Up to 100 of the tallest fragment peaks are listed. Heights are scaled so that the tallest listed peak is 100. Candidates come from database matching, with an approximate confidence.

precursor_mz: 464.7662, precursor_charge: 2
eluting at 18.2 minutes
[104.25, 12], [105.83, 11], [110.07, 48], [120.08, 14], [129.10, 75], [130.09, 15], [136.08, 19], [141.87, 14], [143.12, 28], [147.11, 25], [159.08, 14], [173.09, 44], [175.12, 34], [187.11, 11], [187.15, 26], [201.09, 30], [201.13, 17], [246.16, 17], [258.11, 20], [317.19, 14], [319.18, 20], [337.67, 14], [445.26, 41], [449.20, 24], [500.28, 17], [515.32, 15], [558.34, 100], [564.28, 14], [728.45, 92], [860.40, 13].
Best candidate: AEGILQAAR (confidence 0.99)
Theoretical neutral mass: 927.5138 Da | Error: +4.4 ppm | Precursor neutral mass: 927.518 Da
What each peak is:
m/z 558.34: y5
m/z 728.45: y7
m/z 173.09: a2
m/z 445.26: y4
m/z 175.12: y1
m/z 201.09: b2
m/z 258.11: b3
m/z 246.16: y2
m/z 317.19: y3

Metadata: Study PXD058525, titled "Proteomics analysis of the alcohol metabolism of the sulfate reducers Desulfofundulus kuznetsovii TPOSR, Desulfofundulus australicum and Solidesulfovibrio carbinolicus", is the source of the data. Experimental condition: material: cells; genotype: wild type; treatment: electron donor: methanol; dose: 20 mM; medium: sulfate basal medium with cobalt and vitamin B12; time: mid-exponential phase. The digesting enzyme was trypsin. Instrument and fragmentation method: Orbitrap Exploris 480, HCD.